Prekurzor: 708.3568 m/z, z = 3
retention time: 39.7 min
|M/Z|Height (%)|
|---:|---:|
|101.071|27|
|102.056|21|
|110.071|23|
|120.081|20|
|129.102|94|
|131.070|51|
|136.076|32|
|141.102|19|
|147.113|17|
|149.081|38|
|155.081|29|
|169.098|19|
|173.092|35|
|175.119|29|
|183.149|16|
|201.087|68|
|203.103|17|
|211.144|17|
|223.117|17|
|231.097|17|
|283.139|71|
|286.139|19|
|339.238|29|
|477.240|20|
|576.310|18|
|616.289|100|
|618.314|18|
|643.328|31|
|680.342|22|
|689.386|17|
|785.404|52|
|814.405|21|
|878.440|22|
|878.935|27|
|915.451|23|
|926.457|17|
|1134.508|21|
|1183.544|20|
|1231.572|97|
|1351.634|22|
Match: AEAPGQPLKPPEGQEGFSQR (90%)
Mods: none | Matched intensity: 46% | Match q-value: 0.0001 | Source protein: Zinc finger protein 629 (ZNF629, Q9UEG4) | Position in protein: 634-653 | Neutral mass: 2122.049 Da | Residues whose order the peaks leave open: A1-E2, A3-Q6, P7-L8, P11-Q19
Explained peaks: 101.071 [Imm-Q] | 102.056 [Imm-E] | 120.081 [Imm-F] | 173.092 [a2] | 175.119 [y1] | 201.087 [b2] | 283.139 [internal PGQ] | 339.238 [internal PLK] | 616.289 [y11^2] | 680.342 [y12^2] | 785.404 [y14^2] | 1134.508 [y10] | 1231.572 [y11]

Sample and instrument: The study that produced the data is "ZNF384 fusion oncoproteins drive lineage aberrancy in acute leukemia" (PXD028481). Sampled organism(s): Homo sapiens. The digest was prepared with trypsin. Measured on Q Exactive (HCD).